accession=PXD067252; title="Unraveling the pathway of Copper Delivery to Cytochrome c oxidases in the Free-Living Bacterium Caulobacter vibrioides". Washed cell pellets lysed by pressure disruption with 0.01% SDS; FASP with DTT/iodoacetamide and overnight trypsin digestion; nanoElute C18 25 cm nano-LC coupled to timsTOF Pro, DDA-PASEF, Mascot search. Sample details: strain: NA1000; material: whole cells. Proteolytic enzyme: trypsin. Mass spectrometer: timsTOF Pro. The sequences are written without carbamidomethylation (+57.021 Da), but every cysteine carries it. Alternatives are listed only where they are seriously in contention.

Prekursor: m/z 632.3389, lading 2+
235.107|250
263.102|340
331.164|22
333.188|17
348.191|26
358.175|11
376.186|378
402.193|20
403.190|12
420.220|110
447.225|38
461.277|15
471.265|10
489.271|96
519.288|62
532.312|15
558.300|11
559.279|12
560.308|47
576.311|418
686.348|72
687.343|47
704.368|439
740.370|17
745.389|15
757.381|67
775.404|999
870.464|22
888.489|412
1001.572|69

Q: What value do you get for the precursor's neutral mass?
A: A neutral mass of 1262.663 Da follows from (m/z − 1.00728) × 2.

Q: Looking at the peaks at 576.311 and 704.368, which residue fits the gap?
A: Observed 128.057, residue mass 128.059, matched to glutamine (Q).

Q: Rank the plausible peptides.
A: DFLIAQGVSSAR
Assignment confidence: 99%

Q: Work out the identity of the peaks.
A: {"333.19": "y3", "420.22": "y4", "519.29": "y5", "576.31": "y6", "704.37": "y7", "775.40": "y8", "888.49": "y9", "1001.57": "y10", "263.10": "b2", "376.19": "b3", "489.27": "b4", "560.31": "b5", "745.39": "b7", "403.19": "y4-NH3", "558.30": "y6-H2O", "559.28": "y6-NH3", "687.34": "y7-NH3", "358.18": "b3-H2O", "471.27": "b4-H2O", "235.11": "a2", "348.19": "a3", "461.28": "a4", "532.31": "a5", "331.16": "int GVSS"}